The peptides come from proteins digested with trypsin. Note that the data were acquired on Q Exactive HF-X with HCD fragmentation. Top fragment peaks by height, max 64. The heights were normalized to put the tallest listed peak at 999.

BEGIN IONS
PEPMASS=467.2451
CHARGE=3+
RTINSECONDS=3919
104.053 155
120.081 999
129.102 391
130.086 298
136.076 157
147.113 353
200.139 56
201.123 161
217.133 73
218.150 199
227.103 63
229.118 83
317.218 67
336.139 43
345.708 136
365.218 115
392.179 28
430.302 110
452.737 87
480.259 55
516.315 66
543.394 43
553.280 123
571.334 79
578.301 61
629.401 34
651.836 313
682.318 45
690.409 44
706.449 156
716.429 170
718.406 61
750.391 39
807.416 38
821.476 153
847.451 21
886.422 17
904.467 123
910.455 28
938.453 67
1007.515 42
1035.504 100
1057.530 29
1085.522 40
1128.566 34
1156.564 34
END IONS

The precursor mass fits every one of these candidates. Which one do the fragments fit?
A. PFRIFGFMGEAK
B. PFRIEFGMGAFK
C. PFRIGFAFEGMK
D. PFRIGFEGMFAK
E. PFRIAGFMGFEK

D fits best. The number of matched b and y ions is 7 for A, 8 for B, 7 for C, 14 for D and 4 for E.

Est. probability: 99%
Peak assignments: immonium M 104.053, immonium F 120.081, y1-H2O 129.102, y1-NH3 130.086, y1 147.113, y2-H2O 200.139, y2-NH3 201.123, a2 217.133, y2 218.150, internal GMF 336.139, y3 365.218, b8++ 452.737, y5 553.280, b5 571.334, y10++ 578.301, y11++ 651.836, y6 682.318, a6 690.409, b6 718.406, b7 847.451, y8 886.422, b8 904.467, a9 1007.515, b9 1035.504